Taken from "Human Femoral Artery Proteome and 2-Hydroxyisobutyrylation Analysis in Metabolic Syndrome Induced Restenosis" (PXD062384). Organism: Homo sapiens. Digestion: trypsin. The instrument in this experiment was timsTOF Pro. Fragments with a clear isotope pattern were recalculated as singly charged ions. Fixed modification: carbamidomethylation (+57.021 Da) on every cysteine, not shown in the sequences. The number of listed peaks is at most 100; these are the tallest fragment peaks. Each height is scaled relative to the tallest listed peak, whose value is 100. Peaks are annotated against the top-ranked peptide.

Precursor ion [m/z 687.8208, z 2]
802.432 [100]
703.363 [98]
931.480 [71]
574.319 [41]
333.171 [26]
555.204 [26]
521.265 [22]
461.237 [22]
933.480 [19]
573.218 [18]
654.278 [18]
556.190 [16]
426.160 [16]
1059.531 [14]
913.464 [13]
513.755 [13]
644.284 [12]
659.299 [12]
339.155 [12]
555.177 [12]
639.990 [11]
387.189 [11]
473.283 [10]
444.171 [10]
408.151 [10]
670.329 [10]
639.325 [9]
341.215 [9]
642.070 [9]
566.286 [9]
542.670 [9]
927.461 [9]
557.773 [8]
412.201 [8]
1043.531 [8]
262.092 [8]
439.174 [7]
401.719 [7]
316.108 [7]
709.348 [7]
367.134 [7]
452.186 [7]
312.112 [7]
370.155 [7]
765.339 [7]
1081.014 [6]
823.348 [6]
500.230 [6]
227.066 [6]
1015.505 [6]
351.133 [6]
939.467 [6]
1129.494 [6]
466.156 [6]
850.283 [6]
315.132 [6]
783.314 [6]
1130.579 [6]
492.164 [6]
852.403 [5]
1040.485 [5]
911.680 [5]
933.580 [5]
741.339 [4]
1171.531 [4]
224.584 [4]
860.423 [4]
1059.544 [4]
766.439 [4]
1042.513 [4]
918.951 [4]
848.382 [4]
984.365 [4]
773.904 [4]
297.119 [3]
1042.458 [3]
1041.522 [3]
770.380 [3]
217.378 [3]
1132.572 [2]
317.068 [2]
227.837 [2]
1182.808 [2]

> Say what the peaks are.
y3 +EGK	333.171
y4 +Q	461.237
y5 +L	574.319
y6 +E	703.363
y7 +V	802.432
y7^2+	401.719
y8 +E	931.480
y9 +Q	1059.531
y10 +A	1130.579
b4	444.171
b5 +E	573.218
b9	1042.458
b10 +E	1171.531
y8-H2O	913.464
y9-H2O	1041.522
y9-NH3	1042.513
y9-H2O^2+	521.265
b2-H2O	227.066
b4-H2O	426.160
b5-H2O	555.204
b5-NH3	556.190
b6-H2O	654.278
b7-H2O	783.314
internal DAQ	315.132

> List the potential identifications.
EDAQEVELQEGK
P(correct): 99%
Other candidates: n/a

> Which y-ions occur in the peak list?
y3, y4, y5, y6, y7, y8, y9 and y10.

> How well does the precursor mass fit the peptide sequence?
Referenced to the computed m/z of 687.8228, the error is -2.9 ppm.